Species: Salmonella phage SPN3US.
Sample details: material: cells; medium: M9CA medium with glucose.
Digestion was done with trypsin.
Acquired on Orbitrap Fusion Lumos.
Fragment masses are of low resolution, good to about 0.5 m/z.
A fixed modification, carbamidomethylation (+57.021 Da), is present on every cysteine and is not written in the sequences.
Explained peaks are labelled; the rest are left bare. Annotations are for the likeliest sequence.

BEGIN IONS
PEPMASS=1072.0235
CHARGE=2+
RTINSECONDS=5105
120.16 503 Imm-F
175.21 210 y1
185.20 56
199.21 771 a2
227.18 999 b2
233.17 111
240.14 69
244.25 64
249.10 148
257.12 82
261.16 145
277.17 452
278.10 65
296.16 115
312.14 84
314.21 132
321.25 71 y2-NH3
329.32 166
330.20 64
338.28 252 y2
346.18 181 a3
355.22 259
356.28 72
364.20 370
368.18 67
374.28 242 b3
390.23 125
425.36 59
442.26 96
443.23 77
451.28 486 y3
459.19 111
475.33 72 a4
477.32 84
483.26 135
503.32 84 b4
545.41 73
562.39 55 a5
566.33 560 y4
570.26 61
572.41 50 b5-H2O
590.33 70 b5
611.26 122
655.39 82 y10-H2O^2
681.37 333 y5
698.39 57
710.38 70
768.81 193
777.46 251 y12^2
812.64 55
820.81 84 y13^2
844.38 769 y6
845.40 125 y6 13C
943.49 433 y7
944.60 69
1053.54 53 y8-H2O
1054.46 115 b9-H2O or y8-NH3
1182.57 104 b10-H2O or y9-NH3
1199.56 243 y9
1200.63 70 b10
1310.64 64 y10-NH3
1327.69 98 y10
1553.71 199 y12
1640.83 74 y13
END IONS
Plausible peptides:
1) LLFESPEQQQVYDDIYR | 99%
PTMs: none
Monoisotopic mass: 2142.0269 Da
Precursor error: +2.6 ppm
Cleavages seen: 13 of 16
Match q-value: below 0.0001
Organism: Salmonella phage
Order taken from the database: P6-E7